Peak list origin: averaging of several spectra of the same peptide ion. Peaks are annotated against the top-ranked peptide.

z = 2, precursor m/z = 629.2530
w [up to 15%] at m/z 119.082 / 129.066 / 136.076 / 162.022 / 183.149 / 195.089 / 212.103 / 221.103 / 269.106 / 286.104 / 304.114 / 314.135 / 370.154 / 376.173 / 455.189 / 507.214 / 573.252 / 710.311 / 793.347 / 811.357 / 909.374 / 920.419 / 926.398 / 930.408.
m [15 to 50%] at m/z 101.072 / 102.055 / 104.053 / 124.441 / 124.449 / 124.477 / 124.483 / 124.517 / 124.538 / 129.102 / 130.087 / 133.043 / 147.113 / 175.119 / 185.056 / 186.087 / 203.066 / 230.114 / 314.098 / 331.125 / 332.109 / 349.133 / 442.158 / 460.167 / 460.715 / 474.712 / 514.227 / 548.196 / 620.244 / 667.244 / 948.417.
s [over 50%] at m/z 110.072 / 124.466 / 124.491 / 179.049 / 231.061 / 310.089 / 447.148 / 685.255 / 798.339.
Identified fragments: 179.049 (y1 +C[Carbamidomethyl]), 310.089 (y2 +M), 447.148 (y3 +H), 548.196 (y4 +T), 685.255 (y5 +H), 798.339 (y6 +I), 926.398 (y7 +Q), 514.227 (y8++ +T), 231.061 (b2 +DD), 332.109 (b3 +T), 460.167 (b4 +Q), 573.252 (b5 +I), 710.311 (b6 +H), 811.357 (b7 +T), 948.417 (b8 +H), 474.712 (b8++), 667.244 (y5-H2O), 909.374 (y7-NH3), 455.189 (y7-NH3++), 314.098 (b3-H2O), 442.158 (b4-H2O), 793.347 (b7-H2O), 930.408 (b8-H2O), 203.066 (a2), 304.114 (a3), 920.419 (a8), 620.244 (precursor-H2O++), 212.103 (internal-TQ-H2O), 230.114 (internal-TQ), 269.106 (internal-HM), 370.154 (internal-THM), 376.173 (internal-HTH), 507.214 (internal-HTHM), 101.072 (Imm-Q), 104.053 (Imm-M), 110.072 (Imm-H), 133.043 (Imm-C(cam))
Putative IDs:
1) DDTQIHTHMC[Carbamidomethyl] 99%
Modified residues: carbamidomethylation on C10 | Calculated mass: 1256.4914 Da | From protein: 5-methyltetrahydropteroyltriglutamate--homocysteine methyltransferase (metE, P25665) | Taxon: Escherichia coli | Residues whose order the peaks leave open: none

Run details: The biological material was derived from Escherichia coli. Tandem mass spectra were obtained by HCD.